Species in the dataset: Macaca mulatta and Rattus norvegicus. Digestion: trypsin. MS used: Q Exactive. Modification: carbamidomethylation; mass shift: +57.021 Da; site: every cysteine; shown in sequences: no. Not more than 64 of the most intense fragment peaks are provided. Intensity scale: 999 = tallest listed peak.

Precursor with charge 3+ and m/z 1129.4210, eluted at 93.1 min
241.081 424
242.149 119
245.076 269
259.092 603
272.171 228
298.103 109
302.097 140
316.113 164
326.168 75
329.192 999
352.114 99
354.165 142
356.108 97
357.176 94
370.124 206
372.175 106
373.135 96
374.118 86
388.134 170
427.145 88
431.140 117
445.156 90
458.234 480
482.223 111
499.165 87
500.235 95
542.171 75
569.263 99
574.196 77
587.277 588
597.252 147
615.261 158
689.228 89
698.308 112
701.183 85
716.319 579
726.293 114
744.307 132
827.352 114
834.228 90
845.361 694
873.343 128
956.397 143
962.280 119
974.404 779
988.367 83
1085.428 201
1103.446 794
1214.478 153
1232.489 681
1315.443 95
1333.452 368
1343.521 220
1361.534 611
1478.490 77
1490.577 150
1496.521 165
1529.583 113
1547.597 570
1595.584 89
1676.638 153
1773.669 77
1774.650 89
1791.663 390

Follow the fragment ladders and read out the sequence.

In neutral form, the 3+ precursor at m/z 1129.4210 has a mass of 3385.241 Da.

y ladder, starting at 19.018 for water plus a proton, read from the C-terminus:
y2 272.171: +253.153 = a gap (could be P + R, in either order)
y3 329.192: +57.021 = G
y4 458.234: +129.042 = E
y5 587.277: +129.043 = E
y6 716.319: +129.042 = E
y7 845.361: +129.042 = E
y8 974.404: +129.043 = E
y9 1103.446: +129.042 = E
y10 1232.489: +129.043 = E
y11 1361.534: +129.045 = E
y12 1490.577: +129.043 = E
y13 1547.597: +57.020 = G
y14 1676.638: +129.041 = E
y15 1791.663: +115.025 = D
Going from the last y ion to the whole peptide (MH+): 1594.59 = residues not identified by this step

b ladder from the N-terminus, baseline proton = 1.007:
b2 259.092: +258.085 = tentatively E + E
b3 372.175: +113.083 = L/I
b4 500.235: +128.060 = Q
b5 615.261: +115.026 = D
b6 744.307: +129.046 = E
b7 873.343: +129.036 = E
b8 988.367: +115.024 = D
b(n) 1333.452: +345.085 = residues not identified by this step
b(n) 1496.521: +163.069 = Y
b(n) 1595.584: +99.063 = V

Result: [258.085 Da]LQDEED[345.085 Da]YVDEGEEEEEEEEEG[253.153 Da], incomplete where a mass is shown. I and L are not distinguished.

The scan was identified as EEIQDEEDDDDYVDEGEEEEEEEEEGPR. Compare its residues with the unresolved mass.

Gap 258.085 -> EE (258.085)
Gap 345.085 -> DDD (345.081)
Gap 253.153 -> PR (253.154)
Total: 3385.240 Da calculated, 3385.241 Da from the precursor.

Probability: 99%
Explained peaks: 241.081 -> b2-H2O+, 242.149 -> int. IQ, 245.076 -> int. DE, 259.092 -> b2+, 272.171 -> y2+, 298.103 -> int. EGE-H2O, 302.097 -> int. DEG, 316.113 -> int. EGE, 329.192 -> y3+, 354.165 -> b3-H2O+, 356.108 -> int. DEE-H2O, 357.176 -> int. IQD, 370.124 -> int. EEE-H2O, 372.175 -> b3+, 373.135 -> int. QDE, 374.118 -> int. DEE, 388.134 -> int. EEE, 431.140 -> int. DEGE, 445.156 -> int. EGEE, 458.234 -> y4+, 482.223 -> b4-H2O+, 500.235 -> b4+, 569.263 -> y5-H2O+, 587.277 -> y5+, 597.252 -> b5-H2O+, 615.261 -> b5+, 698.308 -> y6-H2O+, 716.319 -> y6+, 726.293 -> b6-H2O+, 744.307 -> b6+, 827.352 -> y7-H2O+, 845.361 -> y7+, 873.343 -> b7+, 956.397 -> y8-H2O+, 974.404 -> y8+, 988.367 -> b8+, 1085.428 -> y9-H2O+, 1103.446 -> y9+, 1214.478 -> y10-H2O+, 1232.489 -> y10+, 1315.443 -> b11-H2O+, 1333.452 -> b11+, 1343.521 -> y11-H2O+, 1361.534 -> y11+, 1490.577 -> y12+, 1496.521 -> b12+, 1529.583 -> y13-H2O+, 1547.597 -> y13+, 1595.584 -> b13+, 1676.638 -> y14+, 1774.650 -> y15-NH3+, 1791.663 -> y15+